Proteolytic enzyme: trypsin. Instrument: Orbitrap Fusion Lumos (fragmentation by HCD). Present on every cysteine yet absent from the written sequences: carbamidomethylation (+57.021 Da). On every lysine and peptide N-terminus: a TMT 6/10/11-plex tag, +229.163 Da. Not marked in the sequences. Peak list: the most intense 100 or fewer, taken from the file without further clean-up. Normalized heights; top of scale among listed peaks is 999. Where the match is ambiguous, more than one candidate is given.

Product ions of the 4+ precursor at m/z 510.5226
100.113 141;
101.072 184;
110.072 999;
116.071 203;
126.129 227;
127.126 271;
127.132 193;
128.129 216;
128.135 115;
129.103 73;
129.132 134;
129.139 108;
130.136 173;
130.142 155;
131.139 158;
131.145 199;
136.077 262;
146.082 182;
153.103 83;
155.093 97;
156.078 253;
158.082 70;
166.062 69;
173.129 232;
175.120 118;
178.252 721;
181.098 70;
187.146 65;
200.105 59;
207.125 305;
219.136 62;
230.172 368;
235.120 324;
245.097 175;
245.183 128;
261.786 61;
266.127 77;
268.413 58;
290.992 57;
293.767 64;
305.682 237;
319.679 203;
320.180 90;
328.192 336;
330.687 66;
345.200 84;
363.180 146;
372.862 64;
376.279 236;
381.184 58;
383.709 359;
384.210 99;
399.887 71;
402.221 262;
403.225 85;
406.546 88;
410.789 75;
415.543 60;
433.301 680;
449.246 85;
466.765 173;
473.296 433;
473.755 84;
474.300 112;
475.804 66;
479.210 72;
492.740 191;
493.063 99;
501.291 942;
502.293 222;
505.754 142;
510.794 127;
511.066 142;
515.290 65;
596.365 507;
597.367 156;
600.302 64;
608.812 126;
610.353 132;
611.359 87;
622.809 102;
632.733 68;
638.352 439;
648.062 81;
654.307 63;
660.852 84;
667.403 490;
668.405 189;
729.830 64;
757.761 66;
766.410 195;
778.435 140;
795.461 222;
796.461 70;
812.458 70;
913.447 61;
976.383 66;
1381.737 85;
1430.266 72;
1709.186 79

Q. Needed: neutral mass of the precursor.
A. Multiplying (m/z − 1.00728) by 4 gives a neutral mass of 2038.061 Da.

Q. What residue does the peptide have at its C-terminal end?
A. K (lysine).

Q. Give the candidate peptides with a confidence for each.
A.
  DGVHQPM[Oxidation]PHQAYGK, high

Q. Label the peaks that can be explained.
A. immonium Q 101.07; immonium H 110.07; reporter ion 126.13; reporter ion 127.13; reporter ion 127.13; reporter ion 128.13; reporter ion 128.14; reporter ion 129.13; reporter ion 129.14; reporter ion 130.14; reporter ion 130.14; reporter ion 131.14; reporter ion 131.15; immonium Y 136.08; internal QA 200.11; internal PH-CO 207.13; whole tag 230.17; internal PH 235.12; internal PM[Oxidation] 245.10; internal HQ 266.13; b4 2+ 319.68; b4 2+ M+1 320.18; b1 345.20; internal HQP 363.18; y1 376.28; b5 2+ 383.71; b5 2+ M+1 384.21; b2 402.22; b2 M+1 403.23; b9 3+ 415.54; y2 433.30; y6 2+ 466.77; a3 473.30; a3 M+1 474.30; internal PM[Oxidation]PH 479.21; b3 501.29; b3 M+1 502.29; b7 2+ 505.75; y7 2+ 515.29; y3 596.37; y3 M+1 597.37; a4 610.35; a4 M+1 611.36; b9 2+ 622.81; b4 638.35; internal PHQAYG 654.31; y4 667.40; y4 M+1 668.41; b5 766.41; y5-NH3 778.44; y5 795.46; y5 M+1 796.46

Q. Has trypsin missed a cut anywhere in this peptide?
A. No.

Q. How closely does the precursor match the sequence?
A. Taking 510.5188 as the calculated m/z, the error equals +7.5 ppm.

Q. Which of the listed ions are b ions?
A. b1, b2, b3, b4, b5, b7 and b9.

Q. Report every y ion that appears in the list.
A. y1, y2, y3, y4, y5, y6 and y7.